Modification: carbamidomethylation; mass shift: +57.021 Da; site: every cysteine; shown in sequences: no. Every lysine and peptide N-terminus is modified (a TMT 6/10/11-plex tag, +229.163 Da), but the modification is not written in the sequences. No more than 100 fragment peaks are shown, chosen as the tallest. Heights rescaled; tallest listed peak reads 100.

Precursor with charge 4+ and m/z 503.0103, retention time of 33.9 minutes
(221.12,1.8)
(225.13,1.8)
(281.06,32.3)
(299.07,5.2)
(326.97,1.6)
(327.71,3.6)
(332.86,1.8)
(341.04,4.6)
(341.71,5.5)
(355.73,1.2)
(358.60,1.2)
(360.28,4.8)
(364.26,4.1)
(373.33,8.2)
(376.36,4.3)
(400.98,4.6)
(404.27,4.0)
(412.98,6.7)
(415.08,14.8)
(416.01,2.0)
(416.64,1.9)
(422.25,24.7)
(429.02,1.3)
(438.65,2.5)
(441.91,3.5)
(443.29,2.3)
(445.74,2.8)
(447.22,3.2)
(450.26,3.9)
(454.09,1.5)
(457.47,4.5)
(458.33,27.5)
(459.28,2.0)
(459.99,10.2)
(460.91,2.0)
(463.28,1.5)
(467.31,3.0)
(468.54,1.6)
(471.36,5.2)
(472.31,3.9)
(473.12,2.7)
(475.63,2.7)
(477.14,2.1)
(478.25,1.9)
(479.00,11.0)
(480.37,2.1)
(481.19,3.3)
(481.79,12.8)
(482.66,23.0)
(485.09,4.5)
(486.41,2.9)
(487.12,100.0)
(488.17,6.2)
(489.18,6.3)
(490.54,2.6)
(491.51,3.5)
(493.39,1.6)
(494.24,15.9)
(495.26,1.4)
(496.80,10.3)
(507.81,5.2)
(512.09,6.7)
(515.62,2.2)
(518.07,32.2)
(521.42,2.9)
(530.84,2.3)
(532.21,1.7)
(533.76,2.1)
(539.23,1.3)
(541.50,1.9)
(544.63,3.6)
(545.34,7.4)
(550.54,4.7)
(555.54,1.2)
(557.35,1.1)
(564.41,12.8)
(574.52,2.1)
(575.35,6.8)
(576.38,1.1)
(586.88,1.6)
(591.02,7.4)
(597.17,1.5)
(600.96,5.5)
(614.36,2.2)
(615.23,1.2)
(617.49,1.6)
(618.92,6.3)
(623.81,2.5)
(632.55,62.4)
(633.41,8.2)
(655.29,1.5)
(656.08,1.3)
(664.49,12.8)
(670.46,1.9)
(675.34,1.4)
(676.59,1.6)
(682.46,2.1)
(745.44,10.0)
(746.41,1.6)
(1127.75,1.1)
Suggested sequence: LN(+0.98)SHM(+15.99)NALHLGSQANR
Posterior probability: 95%
Modified residues: deamidation on N2 and oxidation on M5 | Chemical formula: C80[13C]4H138N27[15N]O27S | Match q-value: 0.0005 | Source protein: Glucose-6-phosphate 1-dehydrogenase (G6PD, P11413) | Residues: 121-136 | Species: Homo sapiens | Observed mass: 2008.012 Da | Order taken from the database: L1-N2, N6-L8, S12-Q13, A14-R16
Marked peaks: b4++ = 341.71 | y3+ = 360.28 | y7++ = 373.33 | b5++ = 415.08 | b9+++ = 422.25 | y8++ = 441.91 | b2+ = 458.33 | b2+ 13C = 459.28 | b10+++ = 459.99 | b11+++ = 479.00 | y14+++ = 518.07 | b3+ = 545.34 | b8++ = 564.41 | y5+ = 575.35 | y5+ 13C = 576.38 | y11++ = 591.02 | y6-H2O+ = 614.36 | y6+ or b9++ = 632.55 | y12++ or b4-H2O+ = 664.49 | b4+ = 682.46 | y7+ = 745.44 | y7+ 13C = 746.41

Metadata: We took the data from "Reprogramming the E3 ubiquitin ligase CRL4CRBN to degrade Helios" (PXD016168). Sample species: Homo sapiens. Sample conditions: run type: fraction series; strain: Jurkat; material: cells; health: T-cell acute lymphoblastic leukemia cell line; time: 4 hours; tmt channels: vehicle (DMSO) x3, ALV1 1 µM, ALV2 1 µM; fraction: 24. The protease here was trypsin. Which instrument and fragmentation? Orbitrap Fusion Lumos and CID. Low-resolution MS/MS; allow 0.5 m/z on fragment masses.